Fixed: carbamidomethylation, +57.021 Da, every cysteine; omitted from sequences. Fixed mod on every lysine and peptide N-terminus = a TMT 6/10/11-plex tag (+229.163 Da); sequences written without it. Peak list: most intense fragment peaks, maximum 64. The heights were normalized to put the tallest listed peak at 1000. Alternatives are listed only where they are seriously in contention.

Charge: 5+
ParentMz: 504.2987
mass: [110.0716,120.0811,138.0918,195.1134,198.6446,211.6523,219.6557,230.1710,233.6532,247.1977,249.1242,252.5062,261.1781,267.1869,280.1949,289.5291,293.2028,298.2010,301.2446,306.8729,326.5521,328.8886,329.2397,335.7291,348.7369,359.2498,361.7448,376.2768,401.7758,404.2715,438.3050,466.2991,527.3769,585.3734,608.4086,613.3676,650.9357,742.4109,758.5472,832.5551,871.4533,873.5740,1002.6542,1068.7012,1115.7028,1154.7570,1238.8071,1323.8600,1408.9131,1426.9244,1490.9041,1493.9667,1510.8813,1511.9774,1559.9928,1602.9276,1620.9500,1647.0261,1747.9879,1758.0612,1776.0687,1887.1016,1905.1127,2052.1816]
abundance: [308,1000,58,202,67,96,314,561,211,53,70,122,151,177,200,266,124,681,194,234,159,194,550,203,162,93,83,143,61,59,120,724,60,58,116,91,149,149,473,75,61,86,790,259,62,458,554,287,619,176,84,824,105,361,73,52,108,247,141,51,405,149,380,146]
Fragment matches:
- y1 +K, 376.2768
- y4 +LLR, 758.5472
- y5 +D, 873.5740
- y7 +LE, 1115.7028
- y9 +SK, 1559.9928
- y10 +S, 1647.0261
- y11 +E, 1776.0687
- y12 +E, 1905.1127
- y13 +F, 2052.1816
- b1 +V, 329.2397
- b2 +H, 466.2991
- b2^2, 233.6532
- b3 +F, 613.3676
- b4 +E, 742.4109
- b5 +E, 871.4533
- y1-17, 359.2498
- y11-18, 1758.0612
- y12-18, 1887.1016
- a1, 301.2446
- a2, 438.3050
- a3, 585.3734
- Imm-H, 110.0716
- Imm-F, 120.0811
- intact tag, 230.1710
ID: VHFEESSKLEDLLRK (0.99)
PTMs: only the fixed ones
Calculated monoisotopic mass: 2516.4571 Da
Precursor error: +0.0 ppm
Matched intensity: 41%
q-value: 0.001
Protein: X-ray repair cross-complementing protein 6 (XRCC6, P12956)

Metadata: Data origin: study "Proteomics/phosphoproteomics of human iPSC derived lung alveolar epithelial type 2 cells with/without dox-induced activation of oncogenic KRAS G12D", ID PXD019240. The biological source of the sample is Homo sapiens. Digestion enzyme: trypsin. The peptides were measured on Q Exactive HF-X. Multiply charged fragments may be listed at their singly charged m/z, since the data were charge-deconvoluted.